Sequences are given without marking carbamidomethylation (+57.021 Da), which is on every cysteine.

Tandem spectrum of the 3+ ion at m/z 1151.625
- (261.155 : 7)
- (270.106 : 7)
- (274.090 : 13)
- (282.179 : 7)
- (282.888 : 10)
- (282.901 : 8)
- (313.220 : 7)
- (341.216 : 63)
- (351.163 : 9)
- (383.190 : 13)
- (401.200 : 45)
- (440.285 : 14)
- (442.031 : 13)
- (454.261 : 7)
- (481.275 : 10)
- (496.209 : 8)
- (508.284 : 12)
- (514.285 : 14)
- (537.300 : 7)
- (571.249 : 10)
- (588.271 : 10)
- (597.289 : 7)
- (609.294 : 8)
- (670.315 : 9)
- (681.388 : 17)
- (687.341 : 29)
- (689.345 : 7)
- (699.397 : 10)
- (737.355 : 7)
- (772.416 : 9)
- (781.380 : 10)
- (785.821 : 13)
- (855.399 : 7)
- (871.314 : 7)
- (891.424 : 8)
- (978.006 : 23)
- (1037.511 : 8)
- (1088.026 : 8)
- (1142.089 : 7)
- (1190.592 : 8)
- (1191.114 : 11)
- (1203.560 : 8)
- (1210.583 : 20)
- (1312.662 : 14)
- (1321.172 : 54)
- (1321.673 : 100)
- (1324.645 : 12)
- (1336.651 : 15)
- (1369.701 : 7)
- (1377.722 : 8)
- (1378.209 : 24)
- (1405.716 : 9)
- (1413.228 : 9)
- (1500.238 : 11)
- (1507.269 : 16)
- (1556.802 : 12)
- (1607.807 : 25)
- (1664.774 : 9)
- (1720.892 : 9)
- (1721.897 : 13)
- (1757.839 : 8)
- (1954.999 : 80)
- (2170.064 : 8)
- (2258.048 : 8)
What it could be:
  NLLVTSALPYVNNVPHLGNIIGCVLSADVFSR 90%
Mods: only the fixed ones
Share of listed intensity explained: 58%
Bond coverage: 12 of 31
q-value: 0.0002
Source protein: Methionine--tRNA ligase, cytoplasmic (MARS1, A0A671Y775)
Position in protein: 267-298
Precursor neutral mass: 3451.853 Da
Stretches of unproven order: N1-L3, T5-S6, P9-Y10, V11-V14, P15-H16, G18-I21, G22-L25, S26-D28, V29-R32
Fragment annotation: 282.179 [int(ALP)] | 313.220 [a3] | 341.216 [b3] | 440.285 [b4] | 508.284 [y4] | 588.271 [int(PYVNN)] | 681.388 [b7-H2O] | 687.341 [int(PYVNNV)] | 699.397 [b7] | 781.380 [y7] | 978.006 [y18(2+)] | 1191.114 [y22(2+)] | 1210.583 [y11] | 1312.662 [y24-NH3(2+)] | 1321.172 [y24(2+)] | 1321.673 [y24(2+)+i] | 1377.722 [y25(2+)] | 1413.228 [y26(2+)] | 1507.269 [y28(2+)] | 1556.802 [y29(2+)] | 1607.807 [y15] | 1720.892 [y16] | 1721.897 [y16+i] | 1954.999 [y18]

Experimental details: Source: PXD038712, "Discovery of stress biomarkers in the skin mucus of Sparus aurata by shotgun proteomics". The sample originates from Sparus aurata. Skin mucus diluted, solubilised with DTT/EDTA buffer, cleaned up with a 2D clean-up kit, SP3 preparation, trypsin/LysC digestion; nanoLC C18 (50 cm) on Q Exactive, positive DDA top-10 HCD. Protease for the digest: trypsin. The spectra were recorded on Q Exactive.